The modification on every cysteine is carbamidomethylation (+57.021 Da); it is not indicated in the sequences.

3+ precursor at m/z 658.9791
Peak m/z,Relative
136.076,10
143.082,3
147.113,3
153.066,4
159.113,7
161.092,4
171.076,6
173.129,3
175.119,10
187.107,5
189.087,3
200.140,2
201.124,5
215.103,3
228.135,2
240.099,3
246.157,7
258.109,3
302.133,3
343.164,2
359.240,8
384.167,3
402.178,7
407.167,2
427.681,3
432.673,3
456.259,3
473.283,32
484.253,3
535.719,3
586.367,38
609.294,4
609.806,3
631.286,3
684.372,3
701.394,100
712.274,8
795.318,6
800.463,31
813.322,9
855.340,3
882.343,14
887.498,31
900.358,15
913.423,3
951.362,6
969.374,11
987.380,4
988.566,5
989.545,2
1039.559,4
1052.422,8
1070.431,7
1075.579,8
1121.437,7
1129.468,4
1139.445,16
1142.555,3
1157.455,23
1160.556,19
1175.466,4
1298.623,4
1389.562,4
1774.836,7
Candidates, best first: {"YTHYM[Oxidation]TSSTSVDLNLAR": "secure"}
Modified residues: oxidation on M5 | Formula: C84H131N23O30S | Matched intensity: 77%
Peak annotations: 701.394 -> y6, 586.367 -> y5, 473.283 -> y4, 800.463 -> y7, 887.498 -> y8, 1157.455 -> b10-H2O, 900.358 -> b7, 882.343 -> b7-H2O, 969.374 -> b8-H2O, 175.119 -> y1, 136.076 -> Y immonium, 813.322 -> b6, 1075.579 -> y10, 712.274 -> b5, 359.240 -> y3, 402.178 -> b3, 246.157 -> y2, 159.113 -> int(SV-CO), 1070.431 -> b9-H2O, 171.076 -> int(TS-H2O), 795.318 -> b6-H2O, 187.107 -> int(SV), 1389.562 -> b12, 161.092 -> int(TS-CO), 987.380 -> b8, 1175.466 -> b10, 189.087 -> int(TS), 302.133 -> int(SVD), 684.372 -> y6-NH3, 535.719 -> b9-H2O++, 215.103 -> int(VD), 456.259 -> y4-NH3, 384.167 -> b3-H2O, 228.135 -> int(LN), 407.167 -> b6++, 343.164 -> int(DLN), 200.140 -> int(LN-CO)

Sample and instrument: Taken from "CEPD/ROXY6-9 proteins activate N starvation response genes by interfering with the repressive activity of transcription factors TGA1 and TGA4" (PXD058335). Sample organism: Arabidopsis thaliana. The peptides result from digestion with trypsin. The instrument used was Q Exactive HF. Fragments with a clear isotope pattern were recalculated as singly charged ions.